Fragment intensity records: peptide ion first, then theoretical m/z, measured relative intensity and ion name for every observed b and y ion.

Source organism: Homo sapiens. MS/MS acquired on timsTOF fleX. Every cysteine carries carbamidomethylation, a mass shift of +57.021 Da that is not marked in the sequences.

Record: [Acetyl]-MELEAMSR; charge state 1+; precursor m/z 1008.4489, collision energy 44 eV
464.23 <1.00>(y4) 545.23 <0.65>(b4) 593.27 <0.56>(y5)
706.36 <0.62>(y6)

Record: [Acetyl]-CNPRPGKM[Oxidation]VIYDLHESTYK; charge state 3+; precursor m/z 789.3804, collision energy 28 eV
500.23 <0.08>(b8^2+) 549.76 <0.74>(b9^2+) 578.27 <0.74>(y9^2+)
634.81 <0.58>(y10^2+) 757.86 <0.81>(y12^2+) 870.42 <0.47>(b14^2+)
877.44 <0.57>(y7) 898.95 <1.00>(y15^2+) 1098.52 <0.42>(b9)
1155.53 <0.38>(y9) 1268.62 <0.22>(y10)

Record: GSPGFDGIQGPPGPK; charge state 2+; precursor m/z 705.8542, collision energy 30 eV
398.24 <0.56>(y4) 446.20 <0.65>(b5) 495.29 <1.00>(y5)
552.31 <0.56>(y6) 680.37 <0.68>(y7) 731.34 <1.00>(b8)
793.46 <0.47>(y8) 850.48 <0.57>(y9) 859.39 <0.22>(b9)
916.42 <0.43>(b10) 965.51 <0.73>(y10) 1112.57 <0.24>(y11)
1169.59 <0.12>(y12)

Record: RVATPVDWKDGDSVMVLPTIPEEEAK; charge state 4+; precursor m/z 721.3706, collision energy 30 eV
347.19 <0.44>(y3) 428.26 <0.54>(b4) 507.26 <0.72>(y9^2+)
563.80 <0.56>(y10^2+) 605.28 <0.42>(y5) 624.38 <0.42>(b6)
678.86 <0.55>(y12^2+) 702.33 <0.94>(y6) 714.35 <0.62>(b13^2+)
728.39 <0.17>(y13^2+) 739.41 <0.50>(b7) 763.88 <0.44>(b14^2+)
815.41 <0.81>(y7) 829.40 <0.72>(b15^2+) 829.42 <0.83>(y15^2+)
878.94 <1.00>(b16^2+) 916.46 <0.27>(y8) 925.49 <0.12>(b8)
935.48 <0.36>(b17^2+) 1013.51 <0.83>(y9) 1034.53 <0.48>(b19^2+)
1053.58 <0.23>(b9) 1126.60 <0.26>(y10) 1139.60 <0.15>(b21^2+)
1356.71 <0.28>(y12)

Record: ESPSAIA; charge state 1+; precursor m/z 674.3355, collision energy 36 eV
314.13 <0.67>(b3) 401.17 <0.35>(b4) 458.26 <1.00>(y5)
472.20 <0.66>(b5) 545.29 <0.24>(y6) 585.29 <0.84>(b6)

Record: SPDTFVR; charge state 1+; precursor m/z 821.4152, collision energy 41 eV
300.12 <0.69>(b3) 401.17 <0.55>(b4) 421.26 <0.11>(y3)
522.30 <0.72>(y4) 548.24 <1.00>(b5) 637.33 <0.54>(y5)
647.30 <0.19>(b6)

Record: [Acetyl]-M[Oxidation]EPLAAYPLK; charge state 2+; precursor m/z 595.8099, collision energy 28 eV
357.25 <0.71>(y3) 520.31 <0.88>(y4) 529.23 <0.96>(b4)
591.35 <1.00>(y5) 600.27 <0.45>(b5) 662.39 <0.44>(y6)
775.47 <0.11>(y7) 872.52 <0.52>(y8) 1001.57 <0.67>(y9)

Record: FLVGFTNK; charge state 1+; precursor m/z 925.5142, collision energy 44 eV
261.16 <0.25>(b2) 362.20 <0.76>(y3) 417.25 <0.68>(b4)
564.32 <0.92>(b5) 566.29 <1.00>(y5) 665.36 <0.90>(y6)
665.37 <0.67>(b6) 779.41 <0.95>(b7)

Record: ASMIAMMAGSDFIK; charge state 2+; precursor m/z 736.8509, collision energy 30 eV
290.12 <0.35>(b3) 403.20 <0.78>(b4) 474.24 <0.29>(b5)
605.28 <0.52>(b6) 666.35 <1.00>(y6) 737.38 <0.70>(y7)
807.36 <0.10>(b8) 864.38 <0.11>(b9) 868.42 <0.45>(y8)
951.41 <0.49>(b10) 999.46 <0.72>(y9) 1070.50 <0.40>(y10)

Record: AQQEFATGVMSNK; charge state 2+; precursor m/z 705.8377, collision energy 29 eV
328.16 <0.86>(b3) 348.19 <0.82>(y3) 457.20 <0.67>(b4)
479.23 <0.60>(y4) 604.27 <0.42>(b5) 635.32 <0.70>(y6)
675.31 <0.45>(b6) 736.37 <1.00>(y7) 776.36 <0.46>(b7)
807.40 <0.49>(y8) 833.38 <0.19>(b8) 932.45 <0.48>(b9)
954.47 <0.47>(y9) 1063.49 <0.19>(b10) 1083.51 <0.54>(y10)
1150.52 <0.63>(b11) 1211.57 <0.21>(y11) 1264.56 <0.23>(b12)